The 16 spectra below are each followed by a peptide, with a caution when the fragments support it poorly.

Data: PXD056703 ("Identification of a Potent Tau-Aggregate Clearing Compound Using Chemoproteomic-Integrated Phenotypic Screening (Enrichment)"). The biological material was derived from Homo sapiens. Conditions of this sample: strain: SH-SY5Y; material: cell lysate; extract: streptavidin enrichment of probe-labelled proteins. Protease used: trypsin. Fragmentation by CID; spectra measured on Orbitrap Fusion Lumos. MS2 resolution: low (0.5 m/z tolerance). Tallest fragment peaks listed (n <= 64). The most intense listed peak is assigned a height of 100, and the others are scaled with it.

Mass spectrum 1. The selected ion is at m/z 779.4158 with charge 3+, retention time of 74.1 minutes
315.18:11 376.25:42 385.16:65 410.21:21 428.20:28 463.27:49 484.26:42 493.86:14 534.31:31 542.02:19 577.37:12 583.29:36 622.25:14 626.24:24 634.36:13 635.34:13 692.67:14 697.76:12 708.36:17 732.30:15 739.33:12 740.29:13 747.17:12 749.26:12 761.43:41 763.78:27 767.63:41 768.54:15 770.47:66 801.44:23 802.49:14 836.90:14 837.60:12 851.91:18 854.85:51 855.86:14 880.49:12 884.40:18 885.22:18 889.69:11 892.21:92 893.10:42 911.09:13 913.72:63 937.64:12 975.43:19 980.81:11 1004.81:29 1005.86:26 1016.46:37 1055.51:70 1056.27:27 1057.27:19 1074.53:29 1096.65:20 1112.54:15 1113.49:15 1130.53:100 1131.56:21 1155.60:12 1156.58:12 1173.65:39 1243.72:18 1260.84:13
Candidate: VVTLQGQIIEQSGTM[+15.9949]TGGGSK[+229.1629] 0.90
Molecular formula: C95[13C]4H171N26[15N]O35S
Precursor error: -0.0 ppm
Observed mass: 2335.226 Da
Identified fragments:
- 376.25: y1
- 463.27: y2
- 577.37: y4
- 634.36: y5
- 749.26: y13^2+
- 801.44: b15^2+
- 851.91: b16^2+
- 880.49: b17^2+
- 937.64: b19^2+
- 708.36: b7-H2O

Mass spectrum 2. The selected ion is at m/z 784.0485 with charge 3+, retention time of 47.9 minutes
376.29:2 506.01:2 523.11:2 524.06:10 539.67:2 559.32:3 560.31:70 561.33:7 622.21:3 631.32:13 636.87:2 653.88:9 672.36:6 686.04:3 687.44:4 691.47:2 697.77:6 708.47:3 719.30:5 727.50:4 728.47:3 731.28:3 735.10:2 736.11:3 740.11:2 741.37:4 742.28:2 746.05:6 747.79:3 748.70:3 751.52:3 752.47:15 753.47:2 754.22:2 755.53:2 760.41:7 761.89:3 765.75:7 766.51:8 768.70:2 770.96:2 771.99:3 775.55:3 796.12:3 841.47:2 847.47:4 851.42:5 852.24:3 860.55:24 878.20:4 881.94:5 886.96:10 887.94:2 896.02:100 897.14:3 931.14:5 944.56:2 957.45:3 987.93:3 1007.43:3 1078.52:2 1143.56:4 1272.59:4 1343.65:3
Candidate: AGVRPSSSGSAWEAC[+57.0215]SEAPSK[+229.1629] 0.99
Molecular formula: C95[13C]4H157N28[15N]O35S
Precursor error: +0.6 ppm
Observed mass: 2349.124 Da
Identified fragments:
- 376.29: y1
- 560.31: y3
- 631.32: y4
- 760.41: y5
- 847.47: y6
- 1007.43: y7
- 1078.52: y8
- 957.45: b11
- 1143.56: b12
- 1272.59: b13
- 636.87: b13^2+
- 1343.65: b14
- 672.36: b14^2+
- 752.47: b15^2+
- 860.55: b17^2+
- 896.02: b18^2+
- 987.93: b20^2+
- 886.96: b18-H2O^2+
- 561.33: y3 iso1

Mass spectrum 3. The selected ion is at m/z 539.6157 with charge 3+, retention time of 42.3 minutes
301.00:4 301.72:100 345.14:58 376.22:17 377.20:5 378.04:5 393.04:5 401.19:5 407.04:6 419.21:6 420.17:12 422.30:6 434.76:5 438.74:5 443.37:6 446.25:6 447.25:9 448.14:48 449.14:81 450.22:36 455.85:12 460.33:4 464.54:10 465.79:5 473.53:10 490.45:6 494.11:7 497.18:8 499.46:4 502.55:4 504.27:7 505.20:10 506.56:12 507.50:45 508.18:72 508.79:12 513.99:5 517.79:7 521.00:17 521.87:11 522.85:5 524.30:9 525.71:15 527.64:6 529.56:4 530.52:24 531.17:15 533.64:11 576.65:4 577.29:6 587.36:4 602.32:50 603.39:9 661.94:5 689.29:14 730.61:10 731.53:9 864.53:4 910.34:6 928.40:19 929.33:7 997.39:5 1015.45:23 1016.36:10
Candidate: LGAGEGGEASVSPEK[+229.1629] 0.90
Molecular formula: C65[13C]4H114N17[15N]O26
Precursor error: -0.2 ppm
Observed mass: 1615.825 Da
Identified fragments:
- 376.22: y1
- 505.20: y2
- 602.32: y3
- 301.72: y3^2+
- 689.29: y4
- 345.14: y4^2+
- 473.53: y7^2+
- 928.40: b11
- 1015.45: b12
- 508.18: b12^2+
- 910.34: b11-H2O
- 455.85: b11-H2O^2+
- 997.39: b12-H2O
- 533.64: precursor-H2O^3+
- 377.20: y1 iso1
- 603.39: y3 iso1
- 929.33: b11 iso1
- 1016.36: b12 iso1

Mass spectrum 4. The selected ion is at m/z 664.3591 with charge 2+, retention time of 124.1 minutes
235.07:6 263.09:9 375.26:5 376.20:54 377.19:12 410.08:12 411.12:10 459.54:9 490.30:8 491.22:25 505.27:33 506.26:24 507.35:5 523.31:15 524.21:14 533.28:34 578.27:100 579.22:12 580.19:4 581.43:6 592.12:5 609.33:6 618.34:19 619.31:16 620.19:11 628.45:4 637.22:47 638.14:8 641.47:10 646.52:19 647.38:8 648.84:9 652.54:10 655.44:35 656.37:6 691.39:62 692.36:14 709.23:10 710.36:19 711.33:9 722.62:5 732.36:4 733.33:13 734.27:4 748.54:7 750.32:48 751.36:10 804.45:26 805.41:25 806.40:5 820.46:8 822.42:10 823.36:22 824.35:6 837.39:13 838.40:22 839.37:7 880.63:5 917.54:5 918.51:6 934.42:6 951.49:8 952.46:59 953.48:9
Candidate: DFINFISDK[+229.1629] 0.99
Molecular formula: C59[13C]4H95N12[15N]O18
Precursor error: +1.0 ppm
Observed mass: 1326.704 Da
Identified fragments:
- 376.20: y1
- 491.22: y2
- 578.27: y3
- 691.39: y4
- 838.40: y5
- 952.46: y6
- 533.28: y7^2+
- 263.09: b2
- 490.30: b4
- 637.22: b5
- 750.32: b6
- 837.39: b7
- 820.46: y5-H2O
- 732.36: b6-H2O
- 733.33: b6-NH3
- 235.07: a2
- 609.33: a5
- 655.44: precursor-H2O^2+
- 377.19: y1 iso1
- 579.22: y3 iso1
- 638.14: b5 iso1
- 692.36: y4 iso1
- 734.27: b6-NH3 iso1
- 751.36: b6 iso1
- 839.37: y5 iso1
- 953.48: y6 iso1

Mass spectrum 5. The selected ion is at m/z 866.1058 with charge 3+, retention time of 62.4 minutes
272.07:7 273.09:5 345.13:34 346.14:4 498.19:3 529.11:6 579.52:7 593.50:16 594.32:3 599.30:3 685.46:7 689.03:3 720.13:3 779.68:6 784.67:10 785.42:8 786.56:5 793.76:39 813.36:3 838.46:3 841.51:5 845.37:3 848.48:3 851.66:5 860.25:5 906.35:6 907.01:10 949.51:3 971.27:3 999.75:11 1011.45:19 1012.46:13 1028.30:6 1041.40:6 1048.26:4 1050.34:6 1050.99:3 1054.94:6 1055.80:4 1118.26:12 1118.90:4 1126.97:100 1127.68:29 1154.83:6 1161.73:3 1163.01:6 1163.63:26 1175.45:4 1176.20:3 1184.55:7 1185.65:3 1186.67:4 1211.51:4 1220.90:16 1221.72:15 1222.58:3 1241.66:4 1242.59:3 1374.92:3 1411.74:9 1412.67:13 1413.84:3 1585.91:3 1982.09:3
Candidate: [+229.1629]-N[+0.9840]GSPNK[+229.1629]QPSSEPEWTPEPR 0.85; [+229.1629]-NGSPNK[+229.1629]Q[+0.9840]PSSEPEWTPEPR 0.05; [+229.1629]-NGSPN[+0.9840]K[+229.1629]QPSSEPEWTPEPR 0.05
The fragments leave the site open.
Molecular formula: C107[13C]8H176N28[15N]2O38
Precursor error: -0.6 ppm
Observed mass: 2595.296 Da
Identified fragments for the leading candidate:
- 272.07: y2
- 498.19: y4
- 599.30: y5
- 1011.45: y8
- 1411.74: y12
- 1126.97: y18^2+
- 345.13: b1
- 593.50: b7^2+
- 685.46: b9^2+
- 1585.91: b11
- 793.76: b11^2+
- 906.35: b13^2+
- 999.75: b14^2+
- 1050.34: b15^2+
- 1163.01: b17^2+
- 1211.51: b18^2+
- 784.67: b11-H2O^2+
- 860.25: precursor-H2O^3+
- 1012.46: y8 iso1

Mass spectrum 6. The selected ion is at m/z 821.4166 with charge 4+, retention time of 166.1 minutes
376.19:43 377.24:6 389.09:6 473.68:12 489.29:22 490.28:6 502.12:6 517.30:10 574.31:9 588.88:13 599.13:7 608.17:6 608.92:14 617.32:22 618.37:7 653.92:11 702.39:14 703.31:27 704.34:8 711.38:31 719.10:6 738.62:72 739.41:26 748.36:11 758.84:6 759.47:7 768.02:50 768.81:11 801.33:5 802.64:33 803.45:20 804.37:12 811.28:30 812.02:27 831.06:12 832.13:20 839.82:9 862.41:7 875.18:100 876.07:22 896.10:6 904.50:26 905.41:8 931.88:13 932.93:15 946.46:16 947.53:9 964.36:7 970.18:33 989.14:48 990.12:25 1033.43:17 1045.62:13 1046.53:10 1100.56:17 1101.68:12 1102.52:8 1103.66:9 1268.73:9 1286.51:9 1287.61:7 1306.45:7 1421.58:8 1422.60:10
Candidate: [+229.1629]-AC[+57.0215]IEN[+0.9840]GASC[+57.0215]IDISGEPQFLELMQLK[+229.1629] 0.90
Molecular formula: C136[13C]8H234N32[15N]2O46S3
Precursor error: -0.4 ppm
Observed mass: 3281.637 Da
Identified fragments:
- 376.19: y1
- 489.29: y2
- 617.32: y3
- 748.36: y4
- 1103.66: y7
- 738.62: y10^2+
- 875.18: y13^2+
- 931.88: y14^2+
- 989.14: y15^2+
- 1045.62: y16^2+
- 574.31: b3
- 703.31: b4
- 946.46: b7
- 473.68: b7^2+
- 1033.43: b8
- 517.30: b8^2+
- 1306.45: b10
- 653.92: b10^2+
- 1421.58: b11
- 711.38: b11^2+
- 768.02: b12^2+
- 811.28: b13^2+
- 839.82: b14^2+
- 904.50: b15^2+
- 801.33: b5-NH3
- 758.84: b12-H2O^2+
- 802.64: b13-H2O^2+ or y11^2+
- 377.24: y1 iso1
- 490.28: y2 iso1
- 618.37: y3 iso1
- 704.34: b4 iso1
- 947.53: b7 iso1

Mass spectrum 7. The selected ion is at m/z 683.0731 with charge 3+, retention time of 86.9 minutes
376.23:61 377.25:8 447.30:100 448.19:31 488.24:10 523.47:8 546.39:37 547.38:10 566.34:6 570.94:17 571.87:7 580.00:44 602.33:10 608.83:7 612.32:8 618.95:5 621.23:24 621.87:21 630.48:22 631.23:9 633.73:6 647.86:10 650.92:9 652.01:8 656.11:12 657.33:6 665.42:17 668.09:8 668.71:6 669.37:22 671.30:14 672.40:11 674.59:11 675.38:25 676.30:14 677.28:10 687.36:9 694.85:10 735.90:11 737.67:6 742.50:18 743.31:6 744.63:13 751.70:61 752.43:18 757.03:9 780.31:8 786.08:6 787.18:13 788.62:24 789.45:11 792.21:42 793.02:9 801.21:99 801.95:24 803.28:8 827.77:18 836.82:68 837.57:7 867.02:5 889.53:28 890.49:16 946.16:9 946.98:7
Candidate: ASLAETDK[+229.1629]ITLEVAK[+229.1629] 0.99
Molecular formula: C85[13C]8H161N19[15N]2O29
Precursor error: -0.2 ppm
Observed mass: 2046.197 Da
Identified fragments:
- 376.23: y1
- 447.30: y2
- 546.39: y3
- 675.38: y4
- 889.53: y6
- 523.47: b8^2+
- 580.00: b9^2+
- 687.36: b11^2+
- 751.70: b12^2+
- 801.21: b13^2+
- 836.82: b14^2+
- 570.94: b9-H2O^2+
- 630.48: b10^2+ or y13^3+
- 788.62: y10^2+ or y5
- 377.25: y1 iso1
- 448.19: y2 iso1
- 547.38: y3 iso1
- 676.30: y4 iso1
- 890.49: y6 iso1

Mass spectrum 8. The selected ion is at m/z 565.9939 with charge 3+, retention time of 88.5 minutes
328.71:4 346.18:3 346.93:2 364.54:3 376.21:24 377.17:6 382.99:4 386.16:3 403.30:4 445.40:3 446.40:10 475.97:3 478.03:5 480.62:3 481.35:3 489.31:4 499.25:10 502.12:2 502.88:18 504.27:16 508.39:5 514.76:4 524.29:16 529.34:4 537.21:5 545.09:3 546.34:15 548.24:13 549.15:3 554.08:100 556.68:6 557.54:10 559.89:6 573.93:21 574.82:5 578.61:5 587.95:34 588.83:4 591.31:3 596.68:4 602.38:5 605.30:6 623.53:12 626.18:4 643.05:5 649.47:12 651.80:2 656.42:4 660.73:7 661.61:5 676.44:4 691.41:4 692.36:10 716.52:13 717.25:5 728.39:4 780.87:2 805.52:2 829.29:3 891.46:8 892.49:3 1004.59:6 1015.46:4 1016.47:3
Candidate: [+229.1629]-GNN[+0.9840]VLYISTQK[+229.1629] 0.55; [+229.1629]-GN[+0.9840]NVLYISTQK[+229.1629] 0.40
The fragments leave the site open.
Observed mass: 1694.960 Da
Identified fragments for the leading candidate:
- 376.21: y1
- 504.27: y2
- 605.30: y3
- 692.36: y4
- 805.52: y5
- 403.30: y5^2+
- 728.39: b5
- 891.46: b6
- 446.40: b6^2+
- 1004.59: b7
- 502.88: b7^2+
- 546.34: b8^2+
- 499.25: b3-NH3
- 587.95: b9-H2O^2+
- 377.17: y1 iso1
- 892.49: b6 iso1

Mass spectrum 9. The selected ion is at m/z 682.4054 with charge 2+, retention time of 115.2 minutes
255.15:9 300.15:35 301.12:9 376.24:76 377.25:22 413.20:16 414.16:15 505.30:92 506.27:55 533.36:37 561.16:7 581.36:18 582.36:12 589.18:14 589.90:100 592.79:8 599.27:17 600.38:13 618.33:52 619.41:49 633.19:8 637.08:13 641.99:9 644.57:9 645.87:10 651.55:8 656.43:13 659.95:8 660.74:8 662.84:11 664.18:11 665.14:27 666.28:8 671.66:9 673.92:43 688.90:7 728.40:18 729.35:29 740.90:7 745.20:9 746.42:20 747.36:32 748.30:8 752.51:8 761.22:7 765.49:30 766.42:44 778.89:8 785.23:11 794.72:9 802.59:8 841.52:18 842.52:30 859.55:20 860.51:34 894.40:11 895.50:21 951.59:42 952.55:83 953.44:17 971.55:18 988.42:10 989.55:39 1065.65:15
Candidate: SVLIGEFLEK[+229.1629] 0.99
Molecular formula: C61[13C]4H107N12[15N]O18
Precursor error: +0.1 ppm
Observed mass: 1362.796 Da
Identified fragments:
- 376.24: y1
- 505.30: y2
- 618.33: y3
- 765.49: y4
- 894.40: y5
- 951.59: y6
- 300.15: b3
- 413.20: b4
- 599.27: b6
- 746.42: b7
- 859.55: b8
- 988.42: b9
- 581.36: b6-H2O
- 728.40: b7-H2O
- 841.52: b8-H2O
- 377.25: y1 iso1

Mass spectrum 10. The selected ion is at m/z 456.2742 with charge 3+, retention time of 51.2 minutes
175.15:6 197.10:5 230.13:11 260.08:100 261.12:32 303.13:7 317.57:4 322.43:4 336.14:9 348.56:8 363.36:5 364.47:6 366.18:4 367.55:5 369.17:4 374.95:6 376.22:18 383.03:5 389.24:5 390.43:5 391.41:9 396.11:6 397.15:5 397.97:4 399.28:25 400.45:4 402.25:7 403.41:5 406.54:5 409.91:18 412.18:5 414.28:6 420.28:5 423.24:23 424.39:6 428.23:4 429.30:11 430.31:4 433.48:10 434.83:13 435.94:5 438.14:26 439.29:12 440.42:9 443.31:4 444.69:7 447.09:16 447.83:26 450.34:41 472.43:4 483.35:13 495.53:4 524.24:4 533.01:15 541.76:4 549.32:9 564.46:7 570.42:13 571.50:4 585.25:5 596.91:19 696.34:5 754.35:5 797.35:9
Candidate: K[+229.1629]VITM[+15.9949]FVQR 0.40; [+229.1629]-KVITM[+15.9949]FVQR 0.40
The fragments leave the site open.
Observed mass: 1365.801 Da
Identified fragments for the leading candidate:
- 175.15: y1
- 303.13: y2
- 402.25: y3
- 549.32: y4
- 696.34: y5
- 348.56: y5^2+
- 797.35: y6
- 399.28: y6^2+
- 570.42: b3
- 336.14: b4^2+
- 409.91: b5^2+
- 483.35: b6^2+
- 533.01: b7^2+
- 596.91: b8^2+
- 429.30: a2
- 450.34: precursor-H2O^3+
- 571.50: b3 iso1

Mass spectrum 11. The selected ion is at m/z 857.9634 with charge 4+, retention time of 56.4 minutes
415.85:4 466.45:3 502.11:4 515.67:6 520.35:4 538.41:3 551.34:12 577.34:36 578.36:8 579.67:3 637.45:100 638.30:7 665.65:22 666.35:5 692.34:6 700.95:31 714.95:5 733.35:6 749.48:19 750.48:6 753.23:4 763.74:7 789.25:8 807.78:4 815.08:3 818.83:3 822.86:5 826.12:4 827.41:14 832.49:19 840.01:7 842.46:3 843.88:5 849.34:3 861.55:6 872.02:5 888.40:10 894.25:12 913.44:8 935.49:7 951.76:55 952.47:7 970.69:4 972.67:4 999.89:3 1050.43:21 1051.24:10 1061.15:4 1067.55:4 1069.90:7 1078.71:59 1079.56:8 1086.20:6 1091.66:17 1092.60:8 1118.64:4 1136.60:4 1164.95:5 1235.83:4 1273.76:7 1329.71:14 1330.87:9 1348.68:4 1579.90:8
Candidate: [+229.1629]-GGK[+229.1629]EEAAGDGPVSEK[+229.1629]PPAESVGN[+0.9840]GGSK[+229.1629] 0.98
Molecular formula: C135[13C]16H246N34[15N]4O51
Precursor error: +0.1 ppm
Observed mass: 3427.824 Da
Identified fragments:
- 520.35: y3
- 577.34: y4
- 692.34: y5
- 749.48: y6
- 935.49: y8
- 1329.71: y12
- 1078.71: y18^2+
- 1235.83: y22^2+
- 551.34: b7^2+
- 1273.76: b9
- 637.45: b9^2+
- 872.02: b14^2+
- 700.95: b15^3+
- 832.49: b19^3+
- 894.25: b21^3+
- 913.44: b22^3+
- 1118.64: y10-NH3
- 888.40: b21-H2O^3+
- 665.65: y12^2+ or b10^2+
- 951.76: b23^3+ or y15^2+
- 1050.43: y17^2+ or b15^2+
- 578.36: y4 iso1
- 750.48: y6 iso1

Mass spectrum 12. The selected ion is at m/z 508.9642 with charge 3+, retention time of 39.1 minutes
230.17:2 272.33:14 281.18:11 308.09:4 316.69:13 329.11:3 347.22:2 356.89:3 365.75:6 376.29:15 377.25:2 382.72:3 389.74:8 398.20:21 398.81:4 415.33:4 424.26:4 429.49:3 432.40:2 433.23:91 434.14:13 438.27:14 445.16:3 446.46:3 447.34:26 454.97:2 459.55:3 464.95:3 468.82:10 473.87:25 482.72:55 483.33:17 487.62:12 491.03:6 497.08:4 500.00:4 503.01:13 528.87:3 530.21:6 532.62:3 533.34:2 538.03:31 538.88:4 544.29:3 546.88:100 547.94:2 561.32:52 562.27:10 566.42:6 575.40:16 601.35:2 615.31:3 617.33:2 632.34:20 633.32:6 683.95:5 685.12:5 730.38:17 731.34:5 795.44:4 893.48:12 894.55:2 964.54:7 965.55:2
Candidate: GK[+229.1629]DSLYAQGK[+229.1629] 0.99
Molecular formula: C62[13C]8H115N15[15N]2O20
Precursor error: -0.4 ppm
Observed mass: 1523.871 Da
Identified fragments:
- 376.29: y1
- 433.23: y2
- 561.32: y3
- 281.18: y3^2+
- 632.34: y4
- 316.69: y4^2+
- 795.44: y5
- 530.21: b3
- 617.33: b4
- 730.38: b5
- 365.75: b5^2+
- 893.48: b6
- 447.34: b6^2+
- 964.54: b7
- 482.72: b7^2+
- 546.88: b8^2+
- 575.40: b9^2+
- 544.29: y3-NH3
- 615.31: y4-NH3
- 438.27: b6-H2O^2+
- 473.87: b7-H2O^2+
- 538.03: b8-H2O^2+
- 398.20: y5^2+ or b2-NH3
- 503.01: precursor-H2O^3+
- 377.25: y1 iso1
- 434.14: y2 iso1
- 562.27: y3 iso1
- 633.32: y4 iso1
- 731.34: b5 iso1
- 894.55: b6 iso1
- 965.55: b7 iso1

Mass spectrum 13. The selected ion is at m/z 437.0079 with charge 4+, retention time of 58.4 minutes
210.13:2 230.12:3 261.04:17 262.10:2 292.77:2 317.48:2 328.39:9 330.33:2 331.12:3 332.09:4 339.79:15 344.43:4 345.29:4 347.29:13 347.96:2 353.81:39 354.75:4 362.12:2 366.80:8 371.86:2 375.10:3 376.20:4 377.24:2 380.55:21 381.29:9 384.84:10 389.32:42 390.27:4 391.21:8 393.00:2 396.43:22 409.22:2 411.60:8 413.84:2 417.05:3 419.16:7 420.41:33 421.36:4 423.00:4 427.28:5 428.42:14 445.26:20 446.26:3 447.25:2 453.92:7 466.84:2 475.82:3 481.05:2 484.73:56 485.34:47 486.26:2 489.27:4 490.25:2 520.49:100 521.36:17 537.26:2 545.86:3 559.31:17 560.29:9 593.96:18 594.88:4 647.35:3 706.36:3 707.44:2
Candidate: K[+229.1629]SNFAEALAAHK[+229.1629] 0.95
Molecular formula: C73[13C]8H131N19[15N]2O21
Precursor error: -0.7 ppm
Observed mass: 1744.002 Da
Identified fragments:
- 376.20: y1
- 328.39: y4^2+
- 384.84: y5^2+
- 420.41: y6^2+
- 484.73: y7^2+
- 520.49: y8^2+
- 347.29: y8^3+
- 593.96: y9^2+
- 396.43: y9^3+
- 445.26: b2
- 559.31: b3
- 706.36: b4
- 353.81: b4^2+
- 389.32: b5^2+
- 453.92: b6^2+
- 489.27: b7^2+
- 545.86: b8^2+
- 427.28: b2-H2O
- 330.33: a1
- 446.26: b2 iso1
- 707.44: b4 iso1

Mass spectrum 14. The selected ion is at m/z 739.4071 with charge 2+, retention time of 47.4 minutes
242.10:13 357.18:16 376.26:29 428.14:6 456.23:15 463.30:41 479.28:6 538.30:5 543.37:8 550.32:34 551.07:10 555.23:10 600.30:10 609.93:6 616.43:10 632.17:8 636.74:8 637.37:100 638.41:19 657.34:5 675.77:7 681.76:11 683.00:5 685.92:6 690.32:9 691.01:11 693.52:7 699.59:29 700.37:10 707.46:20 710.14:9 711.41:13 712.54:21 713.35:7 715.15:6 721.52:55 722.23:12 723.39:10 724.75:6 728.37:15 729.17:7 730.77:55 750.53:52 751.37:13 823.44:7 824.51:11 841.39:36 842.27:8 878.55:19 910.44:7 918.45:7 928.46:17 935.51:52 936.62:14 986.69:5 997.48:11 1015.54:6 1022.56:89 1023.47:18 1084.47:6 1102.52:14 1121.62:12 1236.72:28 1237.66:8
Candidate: LQDVSGQLSSSK[+229.1629] 0.99
Molecular formula: C59[13C]4H109N16[15N]O23
Precursor error: +0.7 ppm
Observed mass: 1476.800 Da
Identified fragments:
- 376.26: y1
- 463.30: y2
- 550.32: y3
- 637.37: y4
- 750.53: y5
- 878.55: y6
- 935.51: y7
- 1022.56: y8
- 1121.62: y9
- 1236.72: y10
- 242.10: b2
- 357.18: b3
- 456.23: b4
- 543.37: b5
- 600.30: b6
- 728.37: b7
- 841.39: b8
- 928.46: b9
- 1015.54: b10
- 1102.52: b11
- 918.45: y7-NH3
- 609.93: y10-H2O^2+
- 711.41: b7-NH3
- 823.44: b8-H2O
- 910.44: b9-H2O
- 997.48: b10-H2O
- 1084.47: b11-H2O
- 428.14: a4
- 730.77: precursor-H2O^2+
- 638.41: y4 iso1
- 729.17: b7 iso1
- 751.37: y5 iso1
- 842.27: b8 iso1
- 936.62: y7 iso1
- 1023.47: y8 iso1
- 1237.66: y10 iso1

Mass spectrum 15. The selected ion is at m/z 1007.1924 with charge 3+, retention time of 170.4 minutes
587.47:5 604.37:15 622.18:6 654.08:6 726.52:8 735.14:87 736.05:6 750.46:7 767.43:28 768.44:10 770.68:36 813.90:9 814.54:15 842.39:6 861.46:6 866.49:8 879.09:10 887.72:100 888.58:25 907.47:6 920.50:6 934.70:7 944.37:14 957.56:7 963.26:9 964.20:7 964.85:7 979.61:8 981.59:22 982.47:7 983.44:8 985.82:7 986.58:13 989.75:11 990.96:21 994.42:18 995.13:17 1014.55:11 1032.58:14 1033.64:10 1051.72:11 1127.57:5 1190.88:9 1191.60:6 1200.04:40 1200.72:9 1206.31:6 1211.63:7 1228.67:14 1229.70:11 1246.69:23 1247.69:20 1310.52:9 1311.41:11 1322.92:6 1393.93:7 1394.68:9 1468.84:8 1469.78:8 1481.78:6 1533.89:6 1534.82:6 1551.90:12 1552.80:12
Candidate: SQTTGFPSLITIFSAPNYLDVYNNK[+229.1629] 0.90
Molecular formula: C136[13C]4H212N31[15N]O42
Precursor error: +0.4 ppm
Observed mass: 3018.555 Da
Identified fragments:
- 604.37: y3
- 767.43: y4
- 866.49: y5
- 981.59: y6
- 1468.84: y10
- 735.14: y10^2+
- 770.68: y11^2+
- 813.90: y12^2+
- 887.72: y13^2+
- 944.37: y14^2+
- 994.42: y15^2+
- 1200.04: y19^2+
- 622.18: b6
- 1032.58: b10
- 1246.69: b12
- 1551.90: b15
- 1322.92: b24^2+
- 750.46: y4-NH3
- 1190.88: y19-H2O^2+
- 1014.55: b10-H2O
- 1228.67: b12-H2O
- 1533.89: b15-H2O
- 768.44: y4 iso1
- 982.47: y6 iso1
- 1033.64: b10 iso1
- 1229.70: b12-H2O iso1
- 1247.69: b12 iso1
- 1469.78: y10 iso1
- 1552.80: b15 iso1

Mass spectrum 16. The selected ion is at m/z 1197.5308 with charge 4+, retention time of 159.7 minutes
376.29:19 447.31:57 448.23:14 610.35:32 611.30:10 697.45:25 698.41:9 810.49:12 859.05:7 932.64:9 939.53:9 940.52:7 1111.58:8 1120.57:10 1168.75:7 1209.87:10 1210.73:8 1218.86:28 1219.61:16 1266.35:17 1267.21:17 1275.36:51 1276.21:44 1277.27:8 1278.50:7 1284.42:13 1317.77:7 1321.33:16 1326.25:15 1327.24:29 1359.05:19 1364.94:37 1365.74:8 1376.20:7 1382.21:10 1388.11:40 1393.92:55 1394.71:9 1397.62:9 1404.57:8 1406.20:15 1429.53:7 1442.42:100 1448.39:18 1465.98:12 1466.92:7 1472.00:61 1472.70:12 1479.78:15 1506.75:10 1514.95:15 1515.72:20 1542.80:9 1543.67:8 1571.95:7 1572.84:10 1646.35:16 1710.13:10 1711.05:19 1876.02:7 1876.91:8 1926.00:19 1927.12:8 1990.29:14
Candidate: TC[+57.0215]NC[+57.0215]ETEDYGEK[+229.1629]FDENDVITC[+57.0215]FANFESDEVELSYAK[+229.1629] 0.90
Molecular formula: C199[13C]8H306N46[15N]2O76S3
Precursor error: +0.3 ppm
Observed mass: 4786.094 Da
Identified fragments:
- 376.29: y1
- 447.31: y2
- 610.35: y3
- 697.45: y4
- 810.49: y5
- 939.53: y6
- 859.05: b12^2+
- 932.64: b13^2+
- 1111.58: b16^2+
- 1218.86: b18^2+
- 1275.36: b19^2+
- 1514.95: b23^2+
- 1571.95: b24^2+
- 1710.13: b26^2+
- 448.23: y2 iso1
- 611.30: y3 iso1
- 698.41: y4 iso1
- 940.52: y6 iso1